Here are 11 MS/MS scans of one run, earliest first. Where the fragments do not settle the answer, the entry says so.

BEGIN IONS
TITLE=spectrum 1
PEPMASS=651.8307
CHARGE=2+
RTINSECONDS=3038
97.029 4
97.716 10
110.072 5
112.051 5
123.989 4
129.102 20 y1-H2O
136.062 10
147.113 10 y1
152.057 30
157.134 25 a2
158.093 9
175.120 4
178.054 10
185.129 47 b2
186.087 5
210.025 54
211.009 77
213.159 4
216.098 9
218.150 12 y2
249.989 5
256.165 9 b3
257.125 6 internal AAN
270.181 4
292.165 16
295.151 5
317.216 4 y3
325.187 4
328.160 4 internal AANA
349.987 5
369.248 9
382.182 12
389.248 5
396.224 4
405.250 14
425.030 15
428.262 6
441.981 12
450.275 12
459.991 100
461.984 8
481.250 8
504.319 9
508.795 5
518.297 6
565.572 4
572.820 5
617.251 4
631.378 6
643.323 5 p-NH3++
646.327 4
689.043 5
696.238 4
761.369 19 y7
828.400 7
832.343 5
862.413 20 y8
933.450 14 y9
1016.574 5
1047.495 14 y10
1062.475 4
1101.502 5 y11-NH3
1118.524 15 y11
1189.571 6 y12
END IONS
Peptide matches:
1. LAANATDEEAVAK: 99%

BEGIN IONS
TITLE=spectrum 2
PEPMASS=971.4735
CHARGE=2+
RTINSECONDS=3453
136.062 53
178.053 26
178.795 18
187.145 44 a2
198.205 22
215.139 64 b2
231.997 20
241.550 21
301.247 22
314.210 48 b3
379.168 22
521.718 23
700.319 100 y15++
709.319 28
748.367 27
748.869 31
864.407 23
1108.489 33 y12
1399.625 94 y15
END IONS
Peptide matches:
1. TIVLDPGHGGSDQGASSNTK as its M+1 isotope: 60%

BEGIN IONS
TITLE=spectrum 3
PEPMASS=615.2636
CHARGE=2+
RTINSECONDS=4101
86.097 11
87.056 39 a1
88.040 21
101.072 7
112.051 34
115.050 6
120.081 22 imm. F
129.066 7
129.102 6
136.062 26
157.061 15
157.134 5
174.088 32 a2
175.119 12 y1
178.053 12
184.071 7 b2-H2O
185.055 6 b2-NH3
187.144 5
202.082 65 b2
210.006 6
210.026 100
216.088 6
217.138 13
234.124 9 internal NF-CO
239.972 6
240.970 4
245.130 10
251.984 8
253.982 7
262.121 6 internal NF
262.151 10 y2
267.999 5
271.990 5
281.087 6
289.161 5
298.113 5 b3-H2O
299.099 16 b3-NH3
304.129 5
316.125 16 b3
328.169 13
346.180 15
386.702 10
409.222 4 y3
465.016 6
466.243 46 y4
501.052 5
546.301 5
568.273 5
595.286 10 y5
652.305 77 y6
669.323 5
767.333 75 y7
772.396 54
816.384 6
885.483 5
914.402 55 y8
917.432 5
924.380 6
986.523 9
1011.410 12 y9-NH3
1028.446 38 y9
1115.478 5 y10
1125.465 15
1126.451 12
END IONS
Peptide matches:
1. NSNFN(+0.98)GEGFSR: 99%

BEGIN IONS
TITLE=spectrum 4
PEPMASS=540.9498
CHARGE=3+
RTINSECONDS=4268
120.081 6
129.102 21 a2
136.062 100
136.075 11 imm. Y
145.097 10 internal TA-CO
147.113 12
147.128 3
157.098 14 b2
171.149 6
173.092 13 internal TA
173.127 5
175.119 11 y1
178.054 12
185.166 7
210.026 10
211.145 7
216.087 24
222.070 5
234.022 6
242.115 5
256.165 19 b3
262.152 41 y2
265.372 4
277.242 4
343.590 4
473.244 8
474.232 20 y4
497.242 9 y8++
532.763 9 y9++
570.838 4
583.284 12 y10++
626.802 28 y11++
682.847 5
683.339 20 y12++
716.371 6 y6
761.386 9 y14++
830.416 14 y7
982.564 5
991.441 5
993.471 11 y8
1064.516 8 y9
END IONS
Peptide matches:
1. VGVLSTAYNNKPN(+0.98)SR: 98%

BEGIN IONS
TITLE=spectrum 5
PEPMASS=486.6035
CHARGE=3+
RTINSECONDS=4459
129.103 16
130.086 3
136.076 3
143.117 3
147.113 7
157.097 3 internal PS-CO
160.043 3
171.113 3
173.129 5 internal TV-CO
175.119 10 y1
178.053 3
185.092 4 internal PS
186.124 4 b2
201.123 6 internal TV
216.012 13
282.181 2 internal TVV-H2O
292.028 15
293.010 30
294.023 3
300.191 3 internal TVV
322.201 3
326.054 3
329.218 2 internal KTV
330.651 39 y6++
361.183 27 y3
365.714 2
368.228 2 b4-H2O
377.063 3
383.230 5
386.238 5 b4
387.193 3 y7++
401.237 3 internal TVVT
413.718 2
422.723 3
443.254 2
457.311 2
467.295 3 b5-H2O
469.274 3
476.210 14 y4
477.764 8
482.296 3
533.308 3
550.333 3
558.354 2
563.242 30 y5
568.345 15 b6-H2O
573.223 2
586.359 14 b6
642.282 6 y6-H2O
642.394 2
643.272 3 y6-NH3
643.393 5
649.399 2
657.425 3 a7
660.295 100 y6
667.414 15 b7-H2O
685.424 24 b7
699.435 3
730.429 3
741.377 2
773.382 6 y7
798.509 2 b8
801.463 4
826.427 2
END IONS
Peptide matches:
1. GKTVVTVLPSN(+0.98)GER: 99%

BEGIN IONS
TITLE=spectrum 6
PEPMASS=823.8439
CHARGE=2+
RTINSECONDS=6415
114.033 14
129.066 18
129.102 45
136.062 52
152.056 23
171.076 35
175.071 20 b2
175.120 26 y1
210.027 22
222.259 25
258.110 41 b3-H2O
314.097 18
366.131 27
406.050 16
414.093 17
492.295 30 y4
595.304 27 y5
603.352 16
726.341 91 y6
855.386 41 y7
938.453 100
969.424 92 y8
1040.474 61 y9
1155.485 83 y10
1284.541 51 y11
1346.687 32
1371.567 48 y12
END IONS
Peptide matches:
1. SSTSEDANEMCAFVR: 99%

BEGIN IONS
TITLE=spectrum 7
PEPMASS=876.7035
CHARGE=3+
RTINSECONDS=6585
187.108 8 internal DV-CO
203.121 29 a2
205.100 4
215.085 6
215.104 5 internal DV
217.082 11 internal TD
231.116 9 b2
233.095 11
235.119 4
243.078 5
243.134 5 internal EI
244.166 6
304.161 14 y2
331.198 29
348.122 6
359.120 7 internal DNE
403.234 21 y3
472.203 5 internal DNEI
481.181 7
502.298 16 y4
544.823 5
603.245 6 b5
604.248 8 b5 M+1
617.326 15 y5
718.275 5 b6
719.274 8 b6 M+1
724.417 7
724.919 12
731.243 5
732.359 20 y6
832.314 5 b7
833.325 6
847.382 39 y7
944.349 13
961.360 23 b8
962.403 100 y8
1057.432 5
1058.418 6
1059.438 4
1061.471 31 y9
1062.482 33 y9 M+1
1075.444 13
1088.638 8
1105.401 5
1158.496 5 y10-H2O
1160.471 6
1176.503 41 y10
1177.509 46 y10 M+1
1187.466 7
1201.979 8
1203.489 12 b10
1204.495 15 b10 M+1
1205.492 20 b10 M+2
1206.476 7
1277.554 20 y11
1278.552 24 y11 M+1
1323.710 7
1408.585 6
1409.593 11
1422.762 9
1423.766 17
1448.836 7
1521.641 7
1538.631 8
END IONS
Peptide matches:
1. VMDEQDNEIEM(+15.99)TDVDDDDVVER as its M+1 isotope: 90%

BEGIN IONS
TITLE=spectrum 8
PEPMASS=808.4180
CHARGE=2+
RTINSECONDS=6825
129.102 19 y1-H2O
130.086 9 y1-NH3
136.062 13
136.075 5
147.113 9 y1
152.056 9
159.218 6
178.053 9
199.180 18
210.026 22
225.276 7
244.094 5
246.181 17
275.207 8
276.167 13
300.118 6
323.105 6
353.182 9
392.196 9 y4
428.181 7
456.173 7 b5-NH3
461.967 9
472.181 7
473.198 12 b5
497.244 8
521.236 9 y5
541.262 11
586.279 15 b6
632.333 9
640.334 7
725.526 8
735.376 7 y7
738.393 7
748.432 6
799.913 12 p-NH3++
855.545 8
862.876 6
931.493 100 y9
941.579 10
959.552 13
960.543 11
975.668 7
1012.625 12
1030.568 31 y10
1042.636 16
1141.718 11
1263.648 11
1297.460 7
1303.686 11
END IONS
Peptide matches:
1. AASENLVPVTLEMGGK: 90%

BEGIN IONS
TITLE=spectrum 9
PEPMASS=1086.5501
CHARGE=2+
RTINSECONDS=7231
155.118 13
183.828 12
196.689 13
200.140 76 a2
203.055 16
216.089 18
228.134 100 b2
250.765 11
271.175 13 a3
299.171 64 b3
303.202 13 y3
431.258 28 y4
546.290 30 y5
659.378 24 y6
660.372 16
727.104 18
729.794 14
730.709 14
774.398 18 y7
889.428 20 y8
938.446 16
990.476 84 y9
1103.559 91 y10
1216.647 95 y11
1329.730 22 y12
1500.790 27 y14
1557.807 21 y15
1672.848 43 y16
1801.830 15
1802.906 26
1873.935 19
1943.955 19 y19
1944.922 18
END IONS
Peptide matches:
1. NIAAEN(+0.98)GGNILITDDIDQGVK as its M+1 isotope: 90%

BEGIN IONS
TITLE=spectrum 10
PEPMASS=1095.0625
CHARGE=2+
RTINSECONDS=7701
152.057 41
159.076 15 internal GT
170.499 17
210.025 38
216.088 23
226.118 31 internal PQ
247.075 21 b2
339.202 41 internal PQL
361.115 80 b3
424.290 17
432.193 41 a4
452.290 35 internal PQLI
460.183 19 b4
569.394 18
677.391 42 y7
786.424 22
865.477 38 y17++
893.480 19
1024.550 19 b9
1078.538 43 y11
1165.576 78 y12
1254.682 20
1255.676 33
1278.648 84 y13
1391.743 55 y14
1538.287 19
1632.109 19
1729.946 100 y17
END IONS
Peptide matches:
1. MDNVPQLILSGQTN(+0.98)STALGTK: 85%

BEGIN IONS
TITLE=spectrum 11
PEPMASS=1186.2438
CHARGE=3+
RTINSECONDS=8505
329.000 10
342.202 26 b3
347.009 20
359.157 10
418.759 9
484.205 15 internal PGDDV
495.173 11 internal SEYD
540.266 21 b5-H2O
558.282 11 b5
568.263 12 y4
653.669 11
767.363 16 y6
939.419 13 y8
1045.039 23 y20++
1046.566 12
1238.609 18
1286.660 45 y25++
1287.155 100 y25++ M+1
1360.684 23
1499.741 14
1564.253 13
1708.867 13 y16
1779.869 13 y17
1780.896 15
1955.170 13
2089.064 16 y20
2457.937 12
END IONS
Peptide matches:
1. DLLSEYDFPGDDVPVIAGSALKALEGDAQYEEK as its M+2 isotope: 90%

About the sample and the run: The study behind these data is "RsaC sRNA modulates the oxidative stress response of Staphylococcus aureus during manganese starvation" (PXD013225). The sample was prepared from Staphylococcus aureus. Cytoplasmic protein extracts from cells grown 6 h, trypsin digestion, label-free spectral count nanoLC-MS/MS (TripleTOF 5600 or Q Exactive), in triplicate. Sample conditions: material: cytoplasmic proteins; method: label-free nanoLC-MS/MS. Protein digestion was performed with trypsin.